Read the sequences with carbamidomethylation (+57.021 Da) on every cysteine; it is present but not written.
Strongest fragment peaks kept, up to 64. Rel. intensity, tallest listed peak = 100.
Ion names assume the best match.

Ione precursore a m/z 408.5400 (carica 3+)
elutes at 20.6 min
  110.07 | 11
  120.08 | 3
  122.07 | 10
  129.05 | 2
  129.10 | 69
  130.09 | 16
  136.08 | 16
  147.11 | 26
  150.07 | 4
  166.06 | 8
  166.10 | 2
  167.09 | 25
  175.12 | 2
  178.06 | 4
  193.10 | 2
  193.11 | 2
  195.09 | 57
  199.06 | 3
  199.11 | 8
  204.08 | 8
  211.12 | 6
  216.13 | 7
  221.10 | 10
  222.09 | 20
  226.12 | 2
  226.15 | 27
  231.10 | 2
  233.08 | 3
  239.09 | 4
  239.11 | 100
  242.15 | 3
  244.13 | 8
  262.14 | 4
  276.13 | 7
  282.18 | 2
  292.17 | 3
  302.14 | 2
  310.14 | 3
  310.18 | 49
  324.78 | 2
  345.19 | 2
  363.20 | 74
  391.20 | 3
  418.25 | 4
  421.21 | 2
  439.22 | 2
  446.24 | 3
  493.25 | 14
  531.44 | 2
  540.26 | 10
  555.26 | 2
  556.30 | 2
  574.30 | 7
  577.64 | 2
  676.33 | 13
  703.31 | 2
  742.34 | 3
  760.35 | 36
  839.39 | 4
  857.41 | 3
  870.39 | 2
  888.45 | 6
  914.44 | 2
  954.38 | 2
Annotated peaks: 147.11 = y(1) +K, 310.18 = y(2) +Y, 540.26 = y(4) +TE, 760.35 = y(6) +GY, 888.45 = y(7) +K, 493.25 = y(8) 2+ +P, 239.11 = b(2) +TH, 914.44 = b(8), 129.10 = y(1)-H2O, 130.09 = y(1)-NH3, 292.17 = y(2)-H2O, 421.21 = y(3)-H2O, 742.34 = y(6)-H2O, 221.10 = b(2)-H2O, 211.12 = a(2), 226.15 = PK internal, 231.10 = TE internal, 446.24 = PKGY internal, 676.33 = PKGYTE internal, 110.07 = imm. H, 136.08 = imm. Y
Potential peptides:
1. THPKGYTEYK	99%
PTMs: none | Elemental formula: C56H82N14O17 | Bonds covered: 6 of 9 | From protein: Sorting nexin-15 (SNX15, Q9NRS6) | Location: 20-29 | Protein's organism: Homo sapiens | Neutral mass: 1222.598 Da | Order taken from the database: T1-H2, G5-Y6, T7-E8

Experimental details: The sample was sourced from Homo sapiens. The digestion used trypsin. The data were collected using HCD fragmentation.